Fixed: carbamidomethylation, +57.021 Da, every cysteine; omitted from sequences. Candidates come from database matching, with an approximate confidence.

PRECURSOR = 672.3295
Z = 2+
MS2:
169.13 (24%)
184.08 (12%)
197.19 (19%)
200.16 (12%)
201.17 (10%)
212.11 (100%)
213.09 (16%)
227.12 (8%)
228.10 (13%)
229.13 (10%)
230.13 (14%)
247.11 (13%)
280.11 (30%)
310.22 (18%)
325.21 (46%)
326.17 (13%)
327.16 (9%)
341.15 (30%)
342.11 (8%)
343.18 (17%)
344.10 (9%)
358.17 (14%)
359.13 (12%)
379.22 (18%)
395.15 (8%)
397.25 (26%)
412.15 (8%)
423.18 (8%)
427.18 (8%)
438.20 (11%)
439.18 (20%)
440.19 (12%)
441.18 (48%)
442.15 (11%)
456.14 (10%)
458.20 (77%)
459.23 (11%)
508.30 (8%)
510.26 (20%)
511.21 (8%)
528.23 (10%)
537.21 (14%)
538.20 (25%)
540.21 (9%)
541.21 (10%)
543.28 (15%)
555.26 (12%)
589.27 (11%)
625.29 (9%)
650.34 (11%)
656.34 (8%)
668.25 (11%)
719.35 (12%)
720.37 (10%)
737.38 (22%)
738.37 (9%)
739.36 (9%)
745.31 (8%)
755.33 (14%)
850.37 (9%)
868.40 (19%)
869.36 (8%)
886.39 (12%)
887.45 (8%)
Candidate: QTEPVLSMPNLD 99%
Elemental formula: C57H94N14O21S
Backbone bonds with an ion: 7 of 11
Organism: Trichodesmium erythraeum
Measured neutral mass: 1342.644 Da
Residues the ladder does not order: Q1-T2, E3-P4, P9-N10, L11-D12
Fragment annotation:
212.11: b2-H2O
230.13: b2
247.11: y2
341.15: b3-H2O
343.18: y3-H2O
438.20: b4-H2O
439.18: b4-NH3
441.18: y4-NH3
442.15: y4-NH3 iso1
456.14: b4
458.20: y4
459.23: y4 iso1
537.21: b5-H2O
538.20: b5-NH3
555.26: b5
589.27: y5
650.34: b6-H2O
668.25: b6
737.38: b7-H2O
755.33: b7
868.40: b8-H2O
886.39: b8
887.45: b8 iso1

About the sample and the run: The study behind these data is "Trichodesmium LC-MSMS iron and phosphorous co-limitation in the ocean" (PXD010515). Derived from Trichodesmium erythraeum IMS101. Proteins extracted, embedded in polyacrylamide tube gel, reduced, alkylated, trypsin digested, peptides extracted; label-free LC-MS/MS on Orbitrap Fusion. The digest was prepared with trypsin. MS used: Orbitrap Fusion. Low-resolution MS/MS; allow 0.5 m/z on fragment masses.